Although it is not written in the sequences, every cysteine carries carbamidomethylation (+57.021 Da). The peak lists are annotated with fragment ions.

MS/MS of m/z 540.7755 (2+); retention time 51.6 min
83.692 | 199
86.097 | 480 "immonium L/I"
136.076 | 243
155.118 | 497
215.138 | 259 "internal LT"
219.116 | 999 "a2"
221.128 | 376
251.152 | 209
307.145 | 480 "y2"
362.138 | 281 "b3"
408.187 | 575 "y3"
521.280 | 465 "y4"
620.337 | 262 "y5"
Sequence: M[Oxidation]VDVVLTCK
Probability correct: 0.99
Other candidates: none
Precursor error: +0.9 ppm; Species: Streptococcus pneumoniae; Precursor neutral mass: 1079.536 Da; Order not fixed by the main ion series: M1-D3, C8-K9

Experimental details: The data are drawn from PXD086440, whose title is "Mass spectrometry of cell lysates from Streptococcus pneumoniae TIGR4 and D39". Species in the dataset: Streptococcus pneumoniae TIGR4 and Streptococcus pneumoniae D39. Cell lysates of Streptococcus pneumoniae strains TIGR4, a TIGR4 prp deletion mutant and D39 were fractionated by size-exclusion chromatography to identify an unknown protease. Protein bands from SDS-PAGE of the collected fractions were excised and identified by LC-MS/MS. Sample details: strain: TIGR4; genotype: wild type; material: cell lysate; extract: size-exclusion fractions 4-5, >10 kDa, SDS-PAGE band. Proteolysis: trypsin. The experiment used Q Exactive HF as its mass spectrometer.